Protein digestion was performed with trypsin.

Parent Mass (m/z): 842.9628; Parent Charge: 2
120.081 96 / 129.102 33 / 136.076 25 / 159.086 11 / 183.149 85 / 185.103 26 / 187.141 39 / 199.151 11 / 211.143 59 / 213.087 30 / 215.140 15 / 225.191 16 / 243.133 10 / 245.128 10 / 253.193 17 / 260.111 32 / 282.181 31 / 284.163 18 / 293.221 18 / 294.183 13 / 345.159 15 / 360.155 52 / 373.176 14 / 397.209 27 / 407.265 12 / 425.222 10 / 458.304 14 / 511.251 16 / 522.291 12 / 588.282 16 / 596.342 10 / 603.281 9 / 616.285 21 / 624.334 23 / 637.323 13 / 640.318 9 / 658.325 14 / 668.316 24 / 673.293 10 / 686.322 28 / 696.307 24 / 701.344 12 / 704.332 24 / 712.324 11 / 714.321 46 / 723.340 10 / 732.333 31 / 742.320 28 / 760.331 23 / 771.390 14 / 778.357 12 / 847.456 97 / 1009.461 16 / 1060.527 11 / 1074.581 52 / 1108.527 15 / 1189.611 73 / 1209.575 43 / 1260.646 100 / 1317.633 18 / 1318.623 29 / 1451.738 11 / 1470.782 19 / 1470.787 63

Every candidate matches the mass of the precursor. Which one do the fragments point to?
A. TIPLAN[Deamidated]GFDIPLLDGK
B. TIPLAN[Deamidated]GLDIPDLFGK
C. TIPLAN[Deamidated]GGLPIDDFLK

Chosen: C (TIPLAN[Deamidated]GGLPIDDFLK).

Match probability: 0.99
Peak labels: immonium F at 120.081 | y1-H2O at 129.102 | a2 at 187.141 | b2 at 215.140 | internal PLA at 282.181 | b3-H2O at 294.183 | internal PLAN[Deamidated] at 397.209 | y3 at 407.265 | internal PLAN[Deamidated]GG at 511.251 | y4 at 522.291 | y5 at 637.323 | y7 at 847.456 | y10 at 1074.581 | y11 at 1189.611 | y12 at 1260.646 | y14 at 1470.782